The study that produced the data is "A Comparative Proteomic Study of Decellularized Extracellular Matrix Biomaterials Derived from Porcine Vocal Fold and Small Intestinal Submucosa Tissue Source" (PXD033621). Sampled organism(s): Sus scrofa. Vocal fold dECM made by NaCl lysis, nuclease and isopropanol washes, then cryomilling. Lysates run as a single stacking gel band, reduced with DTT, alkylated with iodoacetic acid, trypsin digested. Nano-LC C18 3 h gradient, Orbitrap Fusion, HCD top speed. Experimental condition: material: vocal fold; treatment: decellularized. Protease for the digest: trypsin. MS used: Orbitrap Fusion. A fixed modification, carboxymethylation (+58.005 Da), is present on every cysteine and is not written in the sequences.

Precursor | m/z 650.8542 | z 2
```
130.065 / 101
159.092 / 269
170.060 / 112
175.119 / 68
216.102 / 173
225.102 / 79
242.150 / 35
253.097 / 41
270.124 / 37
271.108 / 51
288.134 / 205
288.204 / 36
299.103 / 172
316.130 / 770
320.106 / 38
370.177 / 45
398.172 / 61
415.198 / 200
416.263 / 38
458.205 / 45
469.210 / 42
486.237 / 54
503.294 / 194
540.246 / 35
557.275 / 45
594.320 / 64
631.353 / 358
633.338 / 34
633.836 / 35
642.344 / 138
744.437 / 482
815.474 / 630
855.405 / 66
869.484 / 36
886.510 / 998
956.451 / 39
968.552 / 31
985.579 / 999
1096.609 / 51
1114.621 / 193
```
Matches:
#1 WEVAALQSQLR (99%)
PTMs: none
Chemical formula: C58H93N17O17
Precursor mass error: +0.2 ppm
Bonds covered: 10 of 10
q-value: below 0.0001
Neutral mass: 1299.694 Da
Residues whose order the peaks leave open: none
Fragment matches:
* 159.092 = imm. W
* 175.119 = y1
* 242.150 = int. LQ
* 288.134 = a2
* 288.204 = y2
* 316.130 = b2
* 415.198 = b3
* 416.263 = y3
* 486.237 = b4
* 503.294 = y4
* 557.275 = b5
* 631.353 = y5
* 642.344 = p-NH3 2+
* 744.437 = y6
* 815.474 = y7
* 869.484 = y8-NH3
* 886.510 = y8
* 968.552 = y9-NH3
* 985.579 = y9
* 1096.609 = y10-H2O
* 1114.621 = y10